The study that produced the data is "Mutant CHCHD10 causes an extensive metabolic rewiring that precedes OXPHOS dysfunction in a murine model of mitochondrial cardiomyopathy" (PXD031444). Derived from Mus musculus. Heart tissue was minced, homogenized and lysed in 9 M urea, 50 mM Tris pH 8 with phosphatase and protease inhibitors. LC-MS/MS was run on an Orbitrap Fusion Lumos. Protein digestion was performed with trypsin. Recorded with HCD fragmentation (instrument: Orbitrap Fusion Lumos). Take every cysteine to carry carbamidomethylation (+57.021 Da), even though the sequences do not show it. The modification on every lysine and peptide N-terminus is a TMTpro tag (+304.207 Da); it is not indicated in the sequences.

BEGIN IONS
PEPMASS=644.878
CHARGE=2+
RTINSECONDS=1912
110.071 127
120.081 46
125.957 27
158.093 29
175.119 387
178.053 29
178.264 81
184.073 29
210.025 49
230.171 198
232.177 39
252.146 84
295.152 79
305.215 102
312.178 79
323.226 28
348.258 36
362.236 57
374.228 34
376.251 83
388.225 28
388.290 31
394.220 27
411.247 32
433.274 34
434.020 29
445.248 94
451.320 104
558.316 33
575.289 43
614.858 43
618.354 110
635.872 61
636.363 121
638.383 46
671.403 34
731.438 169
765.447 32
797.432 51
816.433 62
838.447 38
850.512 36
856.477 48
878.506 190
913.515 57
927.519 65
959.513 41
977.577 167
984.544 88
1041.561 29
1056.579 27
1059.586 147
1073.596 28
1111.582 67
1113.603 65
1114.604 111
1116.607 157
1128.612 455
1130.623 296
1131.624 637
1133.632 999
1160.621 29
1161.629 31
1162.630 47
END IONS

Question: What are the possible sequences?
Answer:
1) GAGGALFVHR | firm

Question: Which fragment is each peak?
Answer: 110.071 -> immonium H, 120.081 -> immonium F, 158.093 -> y1-NH3, 175.119 -> y1, 295.152 -> y2-NH3, 305.215 -> intact tag, 312.178 -> y2, 362.236 -> b1, 394.220 -> y3-NH3, 411.247 -> y3, 433.274 -> b2, 558.316 -> y4, 618.354 -> b5, 635.872 -> prec-H2O++, 636.363 -> prec-NH3++, 671.403 -> y5, 731.438 -> b6, 850.512 -> a7, 856.477 -> y8, 878.506 -> b7, 927.519 -> y9, 977.577 -> b8

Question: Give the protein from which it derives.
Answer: NADH dehydrogenase [ubiquinone] flavoprotein 2, mitochondrial (Ndufv2, Q9D6J6), residues 32 to 41.

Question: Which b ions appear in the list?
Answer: b1, b2, b5, b6, b7 and b8.

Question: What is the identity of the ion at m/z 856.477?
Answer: m/z 856.477 = y8; the last 8 residues (GGALFVHR), charge 1+.